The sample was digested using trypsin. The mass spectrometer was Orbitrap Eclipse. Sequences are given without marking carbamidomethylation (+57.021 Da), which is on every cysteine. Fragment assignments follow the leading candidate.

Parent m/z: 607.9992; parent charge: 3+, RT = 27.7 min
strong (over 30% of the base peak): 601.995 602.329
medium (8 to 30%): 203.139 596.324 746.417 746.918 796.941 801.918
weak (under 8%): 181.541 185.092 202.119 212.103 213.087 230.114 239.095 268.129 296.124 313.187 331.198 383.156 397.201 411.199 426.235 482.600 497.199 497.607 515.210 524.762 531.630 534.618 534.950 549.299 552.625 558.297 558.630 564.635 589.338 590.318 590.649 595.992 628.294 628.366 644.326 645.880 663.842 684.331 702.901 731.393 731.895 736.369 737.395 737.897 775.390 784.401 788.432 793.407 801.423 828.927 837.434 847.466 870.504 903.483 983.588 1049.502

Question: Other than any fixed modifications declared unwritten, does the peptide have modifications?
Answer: No modifications to list.

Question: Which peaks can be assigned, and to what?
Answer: 185.092 int. PS | 202.119 a2 | 203.139 y2 | 212.103 b2-H2O | 213.087 b2-NH3 | 230.114 b2 | 313.187 y3-H2O | 331.198 y3 | 411.199 b8-H2O++ | 426.235 int. PSIQ | 515.210 b5-NH3 | 524.762 b10-H2O++ | 531.630 y15+++ | 589.338 y11++ | 601.995 parent-H2O+++ | 602.329 parent-NH3+++ | 628.294 b6-NH3 | 628.366 y6 | 645.880 y12++ | 684.331 b7-H2O | 702.901 y13++ | 737.395 b14-H2O++ | 737.897 b14-H2O++ M+1 | 746.417 y14++ | 746.918 y14++ M+1 | 788.432 y15-NH3++ | 796.941 y15++ | 801.423 b15-H2O++ | 801.918 b15-NH3++ | 837.434 b16-NH3++ | 847.466 y16++ | 870.504 y8 | 983.588 y9 | 1049.502 b10-NH3

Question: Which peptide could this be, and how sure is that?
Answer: QTTSNLGHLNKPSIQAL
How sure: 99%